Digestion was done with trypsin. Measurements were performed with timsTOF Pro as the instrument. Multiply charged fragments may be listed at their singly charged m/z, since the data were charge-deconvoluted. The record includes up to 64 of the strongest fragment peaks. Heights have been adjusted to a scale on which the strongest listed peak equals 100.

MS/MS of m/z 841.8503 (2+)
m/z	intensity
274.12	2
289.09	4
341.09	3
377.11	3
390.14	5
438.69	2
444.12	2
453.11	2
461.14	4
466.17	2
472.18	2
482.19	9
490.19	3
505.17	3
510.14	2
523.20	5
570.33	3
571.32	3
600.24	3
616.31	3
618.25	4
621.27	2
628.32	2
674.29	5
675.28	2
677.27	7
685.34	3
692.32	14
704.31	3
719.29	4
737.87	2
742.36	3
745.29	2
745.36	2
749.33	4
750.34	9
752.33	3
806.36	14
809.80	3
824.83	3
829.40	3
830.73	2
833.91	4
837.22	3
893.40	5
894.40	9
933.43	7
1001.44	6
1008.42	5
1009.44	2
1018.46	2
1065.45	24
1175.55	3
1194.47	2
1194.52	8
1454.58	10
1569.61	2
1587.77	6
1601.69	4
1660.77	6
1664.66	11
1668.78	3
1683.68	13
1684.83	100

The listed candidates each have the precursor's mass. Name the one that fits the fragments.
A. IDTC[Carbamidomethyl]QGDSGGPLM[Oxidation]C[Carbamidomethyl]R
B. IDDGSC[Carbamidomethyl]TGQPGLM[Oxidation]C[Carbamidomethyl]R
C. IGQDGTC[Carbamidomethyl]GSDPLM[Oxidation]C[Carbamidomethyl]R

Option A: IDTC[Carbamidomethyl]QGDSGGPLM[Oxidation]C[Carbamidomethyl]R.

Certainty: 0.99
Peak labels:
mz,ion
377.11,internal DTC[Carbamidomethyl]
390.14,internal TC[Carbamidomethyl]Q
438.69,y8-NH3²⁺
472.18,b4-H2O
482.19,y3
490.19,b4
505.17,internal DTC[Carbamidomethyl]Q
600.24,b5-H2O
618.25,b5
675.28,b6
677.27,y12²⁺
692.32,y5
719.29,y13-NH3²⁺
742.36,y7-CH4SO
749.33,y6
806.36,y7
829.40,y8-CH4SO
893.40,y8
1001.44,y10-CH4SO
1008.42,y9
1065.45,y10
1454.58,y13
1569.61,y14